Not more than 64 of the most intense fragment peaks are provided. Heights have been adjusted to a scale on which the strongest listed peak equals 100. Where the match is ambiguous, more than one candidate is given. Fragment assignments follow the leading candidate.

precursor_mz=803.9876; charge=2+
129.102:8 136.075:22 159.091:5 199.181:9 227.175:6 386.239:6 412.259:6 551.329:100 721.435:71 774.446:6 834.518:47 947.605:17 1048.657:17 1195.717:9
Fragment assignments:
551.329 → y5
721.435 → y7 +GI
834.518 → y8 +I
947.605 → y9 +L
1048.657 → y10 +T
1195.717 → y11 +F
227.175 → b2 +LL
412.259 → b4 +GQ
199.181 → a2
Peptide call: LLGQFTLIGIPPAPR[Methyl], 0.85
Theoretical neutral mass: 1605.9606 Da
Error: -0.0 ppm
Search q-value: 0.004

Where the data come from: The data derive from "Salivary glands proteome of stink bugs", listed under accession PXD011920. The sample: material: salivary glands (mature females); extract: soluble protein, trypsin digest. Digest: trypsin. Analysis was carried out on Q Exactive Plus.